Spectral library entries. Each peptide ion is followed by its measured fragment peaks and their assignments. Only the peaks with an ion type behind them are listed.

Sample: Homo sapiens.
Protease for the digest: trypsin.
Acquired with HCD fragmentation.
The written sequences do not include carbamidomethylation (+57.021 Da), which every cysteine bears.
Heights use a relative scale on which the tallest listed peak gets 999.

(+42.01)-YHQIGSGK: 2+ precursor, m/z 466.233
* [110.071,471] "imm(H)"
* [129.102,874] "y1-H2O"
* [130.086,390] "y1-NH3"
* [136.076,269] "imm(Y)"
* [145.060,162] "int(GS)"
* [147.113,551] "y1"
* [178.086,588] "a1"
* [187.107,96] "y2-NH3"
* [204.134,222] "y2"
* [266.124,123] "int(HQ)"
* [315.146,151] "a2"
* [325.132,259] "b2-H2O"
* [343.141,434] "b2"
* [348.191,309] "y4"
* [363.697,999] "y7++"
* [453.194,211] "b3-H2O"
* [457.229,954] "precursor-H2O++"
* [461.275,202] "y5"
* [571.322,158] "y6-H2O"
* [572.311,352] "y6-NH3"
* [584.282,103] "b4"
* [589.329,777] "y6"
* [726.402,309] "y7"
Confidence in the match: very high

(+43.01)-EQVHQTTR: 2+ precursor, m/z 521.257
* [101.071,233] "imm(Q)"
* [102.055,113] "imm(E)"
* [110.071,282] "imm(H)"
* [112.087,15] "imm(R-NH3)"
* [145.060,92] "a1"
* [158.092,20] "y1-NH3"
* [173.055,346] "b1"
* [175.118,188] "y1"
* [200.140,39] "int(QV-CO)"
* [228.134,30] "int(QV)"
* [237.134,14] "int(VH)"
* [266.124,42] "int(HQ)"
* [273.119,33] "a2"
* [276.166,87] "y2"
* [283.104,35] "b2-H2O"
* [284.087,58] "b2-NH3"
* [301.113,579] "b2"
* [312.662,12] "y5-H2O++"
* [321.668,538] "y5++"
* [365.195,13] "int(QVH)"
* [371.202,159] "y6++"
* [372.185,16] "a3"
* [377.213,254] "y3"
* [400.181,89] "b3"
* [426.227,189] "y7-H2O++"
* [426.721,298] "y7-NH3++"
* [435.231,131] "y7++"
* [487.262,55] "y4-H2O"
* [488.249,35] "y4-NH3"
* [505.272,548] "y4"
* [509.246,19] "a4"
* [512.251,76] "precursor-H2O++"
* [512.743,435] "precursor-NH3++"
* [537.242,83] "b4"
* [624.320,15] "y5-H2O"
* [625.302,35] "y5-NH3"
* [642.330,999] "y5"
* [665.293,34] "b5"
* [741.397,357] "y6"
* [852.430,41] "y7-NH3"
* [869.458,112] "y7"
Confidence in the match: very high